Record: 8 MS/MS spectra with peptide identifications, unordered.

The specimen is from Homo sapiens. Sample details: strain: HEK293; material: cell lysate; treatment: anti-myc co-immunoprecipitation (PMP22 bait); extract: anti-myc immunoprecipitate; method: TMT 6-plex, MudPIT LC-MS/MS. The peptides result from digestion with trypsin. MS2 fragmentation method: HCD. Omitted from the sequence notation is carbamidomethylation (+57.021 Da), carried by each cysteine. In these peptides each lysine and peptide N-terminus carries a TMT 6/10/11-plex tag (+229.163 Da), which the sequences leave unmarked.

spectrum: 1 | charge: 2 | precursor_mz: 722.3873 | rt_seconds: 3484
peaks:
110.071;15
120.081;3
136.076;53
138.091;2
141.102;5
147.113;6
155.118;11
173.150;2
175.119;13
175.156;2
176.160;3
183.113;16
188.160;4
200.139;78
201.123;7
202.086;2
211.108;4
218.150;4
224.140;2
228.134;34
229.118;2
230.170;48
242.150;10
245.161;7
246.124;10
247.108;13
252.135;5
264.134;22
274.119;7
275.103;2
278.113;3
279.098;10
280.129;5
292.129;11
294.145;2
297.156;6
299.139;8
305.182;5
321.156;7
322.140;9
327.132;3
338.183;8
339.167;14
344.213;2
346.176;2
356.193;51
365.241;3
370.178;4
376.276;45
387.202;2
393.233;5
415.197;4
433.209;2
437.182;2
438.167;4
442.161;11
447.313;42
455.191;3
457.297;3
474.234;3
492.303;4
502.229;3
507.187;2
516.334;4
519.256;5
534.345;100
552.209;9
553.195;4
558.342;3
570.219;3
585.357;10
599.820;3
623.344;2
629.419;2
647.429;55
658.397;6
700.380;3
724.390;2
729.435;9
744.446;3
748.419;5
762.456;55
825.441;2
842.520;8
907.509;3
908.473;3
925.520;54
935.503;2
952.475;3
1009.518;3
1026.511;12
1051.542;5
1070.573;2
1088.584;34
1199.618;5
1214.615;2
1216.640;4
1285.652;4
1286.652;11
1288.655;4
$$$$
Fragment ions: 175.12 (y(1) +R) | 952.48 (y(8)) | 1051.54 (y(9) +V) | 393.23 (b(1) +Y) | 492.30 (b(2) +V) | 623.34 (b(3) +M) | 724.39 (b(4) +T) | 825.44 (b(5) +T) | 908.47 (b(6)-H2O) | 1009.52 (b(7)-H2O) | 365.24 (a(1)) | 136.08 (imm. Y) | 230.17 (intact tag)
Match: YVMTTTTLER
Confidence: 0.90
Mass error: -2.9 ppm
Cleavages seen: 6 of 9

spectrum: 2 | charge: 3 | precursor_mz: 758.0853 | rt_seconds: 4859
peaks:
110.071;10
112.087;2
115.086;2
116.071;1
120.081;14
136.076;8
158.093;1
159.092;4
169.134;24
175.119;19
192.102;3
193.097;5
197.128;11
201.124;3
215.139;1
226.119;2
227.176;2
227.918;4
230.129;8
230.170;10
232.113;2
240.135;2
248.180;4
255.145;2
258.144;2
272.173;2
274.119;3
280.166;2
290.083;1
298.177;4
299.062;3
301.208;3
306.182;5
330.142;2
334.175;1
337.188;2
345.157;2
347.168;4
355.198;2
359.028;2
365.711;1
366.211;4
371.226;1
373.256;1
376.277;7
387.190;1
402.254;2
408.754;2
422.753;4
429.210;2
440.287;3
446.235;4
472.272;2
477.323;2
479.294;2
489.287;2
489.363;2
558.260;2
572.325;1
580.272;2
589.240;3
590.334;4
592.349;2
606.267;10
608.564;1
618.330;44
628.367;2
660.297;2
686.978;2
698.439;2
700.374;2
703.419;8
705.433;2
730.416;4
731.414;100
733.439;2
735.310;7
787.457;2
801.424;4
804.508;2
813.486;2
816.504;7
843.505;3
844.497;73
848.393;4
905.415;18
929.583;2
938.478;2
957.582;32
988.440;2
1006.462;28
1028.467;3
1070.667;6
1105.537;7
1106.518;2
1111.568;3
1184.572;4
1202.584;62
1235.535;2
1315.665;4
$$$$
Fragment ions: 175.12 (y(1) +R) | 347.17 (y(3) +GD) | 446.24 (y(4) +V) | 606.27 (y(5) +C) | 735.31 (y(6) +E) | 848.39 (y(7) +L) | 905.42 (y(8) +G) | 1006.46 (y(9) +T) | 1105.54 (y(10) +V) | 1202.58 (y(11) +P) | 1315.67 (y(12) +L) | 301.21 (b(1) +A) | 402.25 (b(2) +T) | 489.29 (b(3) +S) | 618.33 (b(4) +E) | 731.41 (b(5) +L) | 844.50 (b(6) +I) | 957.58 (b(7) +L) | 1070.67 (b(8) +L) | 158.09 (y(1)-NH3) | 330.14 (y(3)-NH3) | 429.21 (y(4)-NH3) | 589.24 (y(5)-NH3) | 1184.57 (y(11)-H2O) | 590.33 (a(4)) | 703.42 (a(5)) | 816.50 (a(6)) | 929.58 (a(7)) | 169.13 (PV-CO internal) | 197.13 (PV internal) | 201.12 (VT internal) | 227.18 (LI internal) | 240.14 (VTG-H2O internal) | 258.14 (VTG internal) | 280.17 (PVT-H2O internal) | 290.08 (EC internal) | 298.18 (PVT internal) | 355.20 (PVTG internal) | 371.23 (VTGL internal) | 112.09 (imm. R-NH3) | 230.17 (intact tag)
Match: ATSELILLPVTGLECVGDR
Confidence: 0.99
Mass error: -0.3 ppm
Cleavages seen: 17 of 18

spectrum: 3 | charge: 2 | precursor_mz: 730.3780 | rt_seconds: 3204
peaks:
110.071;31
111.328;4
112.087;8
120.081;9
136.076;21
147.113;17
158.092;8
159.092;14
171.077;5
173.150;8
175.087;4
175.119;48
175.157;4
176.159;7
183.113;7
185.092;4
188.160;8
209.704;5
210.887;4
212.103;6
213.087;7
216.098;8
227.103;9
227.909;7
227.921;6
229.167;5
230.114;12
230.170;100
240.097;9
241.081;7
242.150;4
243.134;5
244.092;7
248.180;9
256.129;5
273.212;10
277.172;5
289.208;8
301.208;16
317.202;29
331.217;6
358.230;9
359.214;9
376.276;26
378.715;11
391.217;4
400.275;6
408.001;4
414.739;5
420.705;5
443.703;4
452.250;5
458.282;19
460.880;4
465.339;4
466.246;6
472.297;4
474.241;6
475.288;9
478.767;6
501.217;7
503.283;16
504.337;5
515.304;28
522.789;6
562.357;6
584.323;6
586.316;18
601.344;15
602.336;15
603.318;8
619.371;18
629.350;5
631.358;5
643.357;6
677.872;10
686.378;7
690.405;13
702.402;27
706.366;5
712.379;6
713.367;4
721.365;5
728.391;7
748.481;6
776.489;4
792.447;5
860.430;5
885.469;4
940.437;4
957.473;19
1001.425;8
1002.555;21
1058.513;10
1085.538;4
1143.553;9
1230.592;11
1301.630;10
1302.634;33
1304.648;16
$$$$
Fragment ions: 175.12 (y(1) +R) | 603.32 (y(5)) | 860.43 (y(7) +QE) | 957.47 (y(8) +P) | 1143.55 (y(9) +W) | 317.20 (b(1) +S) | 503.28 (b(2) +W) | 728.39 (b(4) +PQ) | 1058.51 (b(7) +ESN) | 158.09 (y(1)-NH3) | 289.21 (a(1)) | 475.29 (a(2)) | 721.37 (parent-H2O²⁺) | 112.09 (imm. R-NH3) | 159.09 (imm. W) | 230.17 (intact tag)
Match: SWPQESNLNR
Confidence: 0.99
Mass error: -0.3 ppm
Cleavages seen: 7 of 9

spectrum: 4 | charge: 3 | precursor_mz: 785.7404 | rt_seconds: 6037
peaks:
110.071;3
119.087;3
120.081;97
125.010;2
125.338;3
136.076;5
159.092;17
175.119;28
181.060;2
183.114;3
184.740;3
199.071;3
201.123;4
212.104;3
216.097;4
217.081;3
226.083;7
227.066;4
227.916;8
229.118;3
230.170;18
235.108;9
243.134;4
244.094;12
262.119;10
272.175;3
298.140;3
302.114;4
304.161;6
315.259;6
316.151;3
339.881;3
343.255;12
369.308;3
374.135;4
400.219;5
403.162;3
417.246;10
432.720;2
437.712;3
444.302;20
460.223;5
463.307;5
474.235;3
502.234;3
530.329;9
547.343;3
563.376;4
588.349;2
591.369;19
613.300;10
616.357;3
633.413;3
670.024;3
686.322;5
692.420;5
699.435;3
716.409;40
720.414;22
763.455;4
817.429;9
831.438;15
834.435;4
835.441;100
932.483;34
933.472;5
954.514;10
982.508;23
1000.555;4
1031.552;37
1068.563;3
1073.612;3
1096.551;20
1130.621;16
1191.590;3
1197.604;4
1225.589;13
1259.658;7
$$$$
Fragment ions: 175.12 (y(1) +R) | 304.16 (y(2) +E) | 417.25 (y(3) +L) | 530.33 (y(4) +I) | 716.41 (y(5) +W) | 831.44 (y(6) +D) | 932.48 (y(7) +T) | 1031.55 (y(8) +V) | 1130.62 (y(9) +V) | 1259.66 (y(10) +E) | 343.26 (b(1) +I) | 444.30 (b(2) +T) | 591.37 (b(3) +F) | 720.41 (b(4) +E) | 835.44 (b(5) +D) | 982.51 (b(6) +F) | 1096.55 (b(7) +N) | 1225.59 (b(8) +E) | 400.22 (y(3)-NH3) | 817.43 (b(5)-H2O) | 315.26 (a(1)) | 563.38 (a(3)) | 692.42 (a(4)) | 954.51 (a(6)) | 1068.56 (a(7)) | 1197.60 (a(8)) | 183.11 (VT-H2O internal) | 199.07 (TD-H2O internal) | 201.12 (VT internal) | 216.10 (NE-CO internal) | 217.08 (TD internal) | 226.08 (NE-H2O internal) | 229.12 (EV internal) | 243.13 (LE internal) | 244.09 (NE internal) | 262.12 (FN internal) | 298.14 (VTD-H2O internal) | 302.11 (DW internal) | 316.15 (VTD internal) | 403.16 (TDW internal) | 120.08 (imm. F) | 159.09 (imm. W) | 230.17 (intact tag)
Match: ITFEDFNEVVTDWILER
Confidence: 0.99
Mass error: -0.1 ppm
Cleavages seen: 16 of 16

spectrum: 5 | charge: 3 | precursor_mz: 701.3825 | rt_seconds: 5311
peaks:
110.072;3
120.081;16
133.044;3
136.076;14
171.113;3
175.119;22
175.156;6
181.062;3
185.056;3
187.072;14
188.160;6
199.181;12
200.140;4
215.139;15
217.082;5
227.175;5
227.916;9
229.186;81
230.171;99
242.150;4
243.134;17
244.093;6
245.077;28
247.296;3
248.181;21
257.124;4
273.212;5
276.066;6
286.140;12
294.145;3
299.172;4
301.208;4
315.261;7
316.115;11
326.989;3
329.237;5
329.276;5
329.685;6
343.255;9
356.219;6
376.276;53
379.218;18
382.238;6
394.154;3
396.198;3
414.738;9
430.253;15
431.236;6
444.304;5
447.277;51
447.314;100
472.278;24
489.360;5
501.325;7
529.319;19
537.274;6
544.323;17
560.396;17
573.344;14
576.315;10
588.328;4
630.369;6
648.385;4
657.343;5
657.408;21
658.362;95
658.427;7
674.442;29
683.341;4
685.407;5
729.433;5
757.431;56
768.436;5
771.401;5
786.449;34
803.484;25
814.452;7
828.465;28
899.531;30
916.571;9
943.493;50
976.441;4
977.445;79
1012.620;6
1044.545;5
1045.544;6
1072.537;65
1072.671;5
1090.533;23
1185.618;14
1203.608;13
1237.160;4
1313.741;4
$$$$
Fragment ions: 175.12 (y(1) +R) | 431.24 (y(3) +QQ) | 544.32 (y(4) +I) | 657.41 (y(5) +I) | 786.45 (y(6) +E) | 899.53 (y(7) +I) | 1012.62 (y(8) +L) | 343.26 (b(1) +L) | 444.30 (b(2) +T) | 573.34 (b(3) +E) | 977.45 (b(6) +ECD) | 1090.53 (b(7) +L) | 1203.61 (b(8) +L) | 768.44 (y(6)-H2O) | 1185.62 (b(8)-H2O) | 315.26 (a(1)) | 356.22 (LIE internal) | 133.04 (imm. C(cam)) | 230.17 (intact tag)
Match: LTEECDLLIEIIQQR
Confidence: 0.99
Mass error: -1.7 ppm
Cleavages seen: 11 of 14

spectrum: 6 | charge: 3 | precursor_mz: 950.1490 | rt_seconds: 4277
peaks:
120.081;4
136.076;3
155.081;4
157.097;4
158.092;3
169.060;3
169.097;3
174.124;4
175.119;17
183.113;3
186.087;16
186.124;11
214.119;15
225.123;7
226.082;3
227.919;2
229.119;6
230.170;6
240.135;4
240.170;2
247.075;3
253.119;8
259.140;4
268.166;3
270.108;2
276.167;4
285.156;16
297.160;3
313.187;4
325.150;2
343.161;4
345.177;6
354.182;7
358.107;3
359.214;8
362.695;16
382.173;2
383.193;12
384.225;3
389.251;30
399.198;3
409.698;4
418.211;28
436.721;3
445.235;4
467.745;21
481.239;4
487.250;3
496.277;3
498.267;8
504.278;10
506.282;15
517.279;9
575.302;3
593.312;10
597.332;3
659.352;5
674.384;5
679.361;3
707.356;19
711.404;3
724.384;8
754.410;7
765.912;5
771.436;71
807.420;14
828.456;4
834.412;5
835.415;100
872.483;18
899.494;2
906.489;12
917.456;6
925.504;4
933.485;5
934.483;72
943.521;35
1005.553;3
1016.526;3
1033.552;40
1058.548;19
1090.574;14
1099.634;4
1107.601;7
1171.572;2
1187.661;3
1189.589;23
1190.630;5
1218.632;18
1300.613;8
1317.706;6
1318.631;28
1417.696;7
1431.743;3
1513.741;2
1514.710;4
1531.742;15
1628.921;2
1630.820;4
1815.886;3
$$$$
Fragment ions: 175.12 (y(1) +R) | 276.17 (y(2) +T) | 389.25 (y(3) +L) | 504.28 (y(4) +D) | 674.38 (y(6) +GI) | 771.44 (y(7) +P) | 872.48 (y(8) +T) | 943.52 (y(9) +A) | 1058.55 (y(10) +D) | 1189.59 (y(11) +M) | 1318.63 (y(12) +E) | 1417.70 (y(13) +V) | 1531.74 (y(14) +N) | 1630.82 (y(15) +V) | 1815.89 (y(17) +GQ) | 359.21 (b(1) +E) | 506.28 (b(2) +F) | 593.31 (b(3) +S) | 707.36 (b(4) +N) | 835.42 (b(5) +Q) | 934.48 (b(6) +V) | 1033.55 (b(7) +V) | 1090.57 (b(8) +G) | 1218.63 (b(9) +Q) | 1317.71 (b(10) +V) | 1431.74 (b(11) +N) | 158.09 (y(1)-NH3) | 259.14 (y(2)-NH3) | 186.12 (y(3)-H2O²⁺) | 487.25 (y(4)-NH3) | 754.41 (y(7)-NH3) | 925.50 (y(9)-H2O) | 1171.57 (y(11)-H2O) | 1300.61 (y(12)-H2O) | 1513.74 (y(14)-H2O) | 1514.71 (y(14)-NH3) | 575.30 (b(3)-H2O) | 917.46 (b(6)-NH3) | 1016.53 (b(7)-NH3) | 679.36 (a(4)) | 807.42 (a(5)) | 906.49 (a(6)) | 1005.55 (a(7)) | 1190.63 (a(9)) | 155.08 (PG internal) | 157.10 (VG internal) | 186.09 (GQ internal) | 214.12 (VN internal) | 229.12 (VE internal) | 247.08 (MD internal) | 268.17 (PGI internal) | 285.16 (VGQ internal) | 313.19 (VNV internal) | 325.15 (NVE-H2O internal) | 343.16 (NVE internal) | 383.19 (PGID internal) | 384.23 (QVVG internal) | 399.20 (GQVN internal) | 496.28 (PGIDL internal) | 120.08 (imm. F) | 230.17 (intact tag)
Match: EFSNQVVGQVNVEMDATPGIDLTR
Confidence: 0.99
Mass error: -0.8 ppm
Cleavages seen: 22 of 23

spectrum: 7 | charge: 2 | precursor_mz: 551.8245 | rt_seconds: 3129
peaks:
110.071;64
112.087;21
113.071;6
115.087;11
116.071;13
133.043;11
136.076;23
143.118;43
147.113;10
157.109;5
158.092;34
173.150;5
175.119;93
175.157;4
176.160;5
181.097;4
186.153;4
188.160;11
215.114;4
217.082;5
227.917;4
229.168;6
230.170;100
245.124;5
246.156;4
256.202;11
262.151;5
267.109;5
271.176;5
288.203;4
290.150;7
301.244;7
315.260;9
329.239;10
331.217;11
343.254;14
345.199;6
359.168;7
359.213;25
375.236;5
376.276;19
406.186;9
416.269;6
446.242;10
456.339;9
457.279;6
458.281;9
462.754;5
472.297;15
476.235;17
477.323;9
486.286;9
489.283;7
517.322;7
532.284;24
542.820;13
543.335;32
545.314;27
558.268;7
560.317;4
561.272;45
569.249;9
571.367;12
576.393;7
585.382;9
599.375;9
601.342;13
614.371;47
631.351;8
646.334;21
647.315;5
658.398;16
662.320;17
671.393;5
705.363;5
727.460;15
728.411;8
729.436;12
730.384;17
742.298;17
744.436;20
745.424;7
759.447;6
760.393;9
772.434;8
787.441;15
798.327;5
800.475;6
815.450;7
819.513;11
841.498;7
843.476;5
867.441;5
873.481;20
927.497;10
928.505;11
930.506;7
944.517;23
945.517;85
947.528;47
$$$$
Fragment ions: 175.12 (y(1) +R) | 262.15 (y(2) +S) | 489.28 (y(4) +LN) | 560.32 (y(5) +A) | 631.35 (y(6) +A) | 744.44 (y(7) +L) | 359.21 (b(1) +E) | 472.30 (b(2) +L) | 543.34 (b(3) +A) | 614.37 (b(4) +A) | 727.46 (b(5) +L) | 841.50 (b(6) +N) | 157.11 (y(1)-H2O) | 158.09 (y(1)-NH3) | 245.12 (y(2)-NH3) | 359.17 (y(3)-NH3) | 331.22 (a(1)) | 542.82 (parent-H2O²⁺) | 112.09 (imm. R-NH3) | 230.17 (intact tag)
Match: ELAALNSR
Confidence: 0.99
Mass error: -0.1 ppm
Cleavages seen: 7 of 7

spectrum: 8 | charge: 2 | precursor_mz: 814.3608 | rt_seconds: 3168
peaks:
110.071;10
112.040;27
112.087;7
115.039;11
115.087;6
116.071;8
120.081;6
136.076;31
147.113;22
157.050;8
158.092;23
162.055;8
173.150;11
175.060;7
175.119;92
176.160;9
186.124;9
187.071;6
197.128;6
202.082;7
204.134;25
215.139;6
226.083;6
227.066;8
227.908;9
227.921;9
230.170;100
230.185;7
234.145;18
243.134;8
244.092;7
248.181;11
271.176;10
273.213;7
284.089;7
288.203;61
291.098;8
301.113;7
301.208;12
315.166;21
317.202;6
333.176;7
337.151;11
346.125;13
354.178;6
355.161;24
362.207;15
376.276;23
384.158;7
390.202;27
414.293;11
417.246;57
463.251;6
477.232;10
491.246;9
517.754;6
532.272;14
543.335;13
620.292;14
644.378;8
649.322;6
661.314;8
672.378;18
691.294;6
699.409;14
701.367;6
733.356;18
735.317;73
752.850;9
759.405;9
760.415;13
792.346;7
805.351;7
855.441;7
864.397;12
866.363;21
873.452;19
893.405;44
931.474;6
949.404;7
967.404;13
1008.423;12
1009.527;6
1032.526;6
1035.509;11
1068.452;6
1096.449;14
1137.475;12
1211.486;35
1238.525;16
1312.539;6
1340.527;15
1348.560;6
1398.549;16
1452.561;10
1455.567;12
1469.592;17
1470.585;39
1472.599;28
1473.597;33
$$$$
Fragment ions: 175.12 (y(1) +R) | 288.20 (y(2) +L) | 417.25 (y(3) +E) | 532.27 (y(4) +D) | 661.31 (y(5) +E) | 893.41 (y(7) +MT) | 1008.42 (y(8) +D) | 1137.48 (y(9) +E) | 1238.53 (y(10) +T) | 390.20 (b(1) +C) | 491.25 (b(2) +T) | 620.29 (b(3) +E) | 735.32 (b(4) +D) | 866.36 (b(5) +M) | 967.40 (b(6) +T) | 1096.45 (b(7) +E) | 1211.49 (b(8) +D) | 1340.53 (b(9) +E) | 158.09 (y(1)-NH3) | 271.18 (y(2)-NH3) | 949.40 (b(6)-H2O) | 362.21 (a(1)) | 463.25 (a(2)) | 1068.45 (a(7)) | 805.35 (parent-H2O²⁺) | 346.13 (TED internal) | 112.09 (imm. R-NH3) | 230.17 (intact tag)
Match: CTEDMTEDELR
Confidence: 0.99
Mass error: +0.1 ppm
Cleavages seen: 10 of 10